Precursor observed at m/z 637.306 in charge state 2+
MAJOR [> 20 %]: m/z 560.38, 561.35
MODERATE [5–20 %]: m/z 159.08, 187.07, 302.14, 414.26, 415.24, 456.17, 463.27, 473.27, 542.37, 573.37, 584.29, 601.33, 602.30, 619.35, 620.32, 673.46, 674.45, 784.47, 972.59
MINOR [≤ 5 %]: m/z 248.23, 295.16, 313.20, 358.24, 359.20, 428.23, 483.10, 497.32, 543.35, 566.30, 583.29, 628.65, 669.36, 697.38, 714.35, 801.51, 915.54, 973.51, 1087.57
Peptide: DADGNQIPSQTK
Chance of being right: 0.99
Mods: none
Formula: C51H84N16O22
Monoisotopic mass: 1272.5946 Da
Bonds covered: 8 of 11
Matched peaks: y2 +TK (248.23) | y4 +SQ (463.27) | y5 +P (560.38) | y6 +I (673.46) | y7 +Q (801.51) | y8 +N (915.54) | y9 +G (972.59) | y10 +D (1087.57) | b2 +DA (187.07) | b3 +D (302.14) | b4 +G (359.20) | b5 +N (473.27) | b6 +Q (601.33) | b7 +I (714.35) | y3-H2O (358.24) | y5-H2O (542.37) | y7-NH3 (784.47) | b5-NH3 (456.17) | b6-H2O (583.29) | b6-NH3 (584.29) | b7-NH3 (697.38) | a2 (159.08) | a6 (573.37) | y5 M+1 (561.35) | b6 M+1 (602.30) | y6 M+1 (674.45) | y9 M+1 (973.51)

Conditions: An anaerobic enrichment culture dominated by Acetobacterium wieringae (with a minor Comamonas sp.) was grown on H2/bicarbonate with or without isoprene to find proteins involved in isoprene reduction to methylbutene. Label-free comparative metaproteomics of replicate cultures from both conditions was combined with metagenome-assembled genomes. The peptides come from proteins digested with trypsin. Mass spectrometer Orbitrap Fusion Lumos, fragmentation HCD. Fragment m/z values are accurate only to about 0.5.